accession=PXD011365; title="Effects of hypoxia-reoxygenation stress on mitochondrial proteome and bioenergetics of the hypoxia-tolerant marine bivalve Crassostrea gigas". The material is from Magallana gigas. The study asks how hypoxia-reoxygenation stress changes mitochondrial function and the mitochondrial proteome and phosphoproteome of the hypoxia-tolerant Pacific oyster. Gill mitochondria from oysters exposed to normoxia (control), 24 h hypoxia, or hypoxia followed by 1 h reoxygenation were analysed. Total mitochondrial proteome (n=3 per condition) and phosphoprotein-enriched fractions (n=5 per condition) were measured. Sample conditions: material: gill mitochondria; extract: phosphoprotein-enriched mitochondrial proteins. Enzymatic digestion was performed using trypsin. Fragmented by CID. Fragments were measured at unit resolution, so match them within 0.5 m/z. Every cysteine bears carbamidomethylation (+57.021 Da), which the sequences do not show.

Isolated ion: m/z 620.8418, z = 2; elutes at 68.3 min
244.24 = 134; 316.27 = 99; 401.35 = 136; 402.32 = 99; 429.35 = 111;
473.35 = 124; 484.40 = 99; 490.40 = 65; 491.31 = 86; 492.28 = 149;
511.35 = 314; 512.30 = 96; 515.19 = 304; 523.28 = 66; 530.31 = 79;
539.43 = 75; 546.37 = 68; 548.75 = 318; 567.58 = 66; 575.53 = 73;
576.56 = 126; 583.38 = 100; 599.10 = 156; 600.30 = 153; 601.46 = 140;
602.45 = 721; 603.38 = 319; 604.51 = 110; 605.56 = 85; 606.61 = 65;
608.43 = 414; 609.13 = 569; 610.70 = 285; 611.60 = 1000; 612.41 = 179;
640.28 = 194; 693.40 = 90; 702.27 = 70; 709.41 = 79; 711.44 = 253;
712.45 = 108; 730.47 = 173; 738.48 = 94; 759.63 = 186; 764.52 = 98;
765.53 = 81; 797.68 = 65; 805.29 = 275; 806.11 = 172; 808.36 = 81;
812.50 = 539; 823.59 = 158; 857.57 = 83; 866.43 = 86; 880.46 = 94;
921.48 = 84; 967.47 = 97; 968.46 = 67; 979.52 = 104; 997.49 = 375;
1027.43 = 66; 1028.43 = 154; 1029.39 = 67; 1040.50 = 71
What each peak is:
ion	m/z
y2	244.24
b3	316.27
a4	401.35
b4	429.35
y5	511.35
b5	530.31
b6-H2O	583.38
precursor-H2O(2+)	611.60
y6	640.28
y7-H2O	693.40
a7	702.27
y7	711.44
b7	730.47
y8	812.50
b9-H2O	866.43
b10-H2O	979.52
b10	997.49
y10	1040.50
Rank 1: LSDITAEPGLPK
Posterior probability: 0.99
Competing matches: -
Mods: none
Formula: C55H93N13O19
Calculated monoisotopic mass: 1239.6711 Da
Error: -1.6 ppm
Intensity explained: 36%
Bonds covered: 7 of 11
Precursor neutral mass: 1239.669 Da
Stretches of unproven order: L1-S2, P8-L10, P11-K12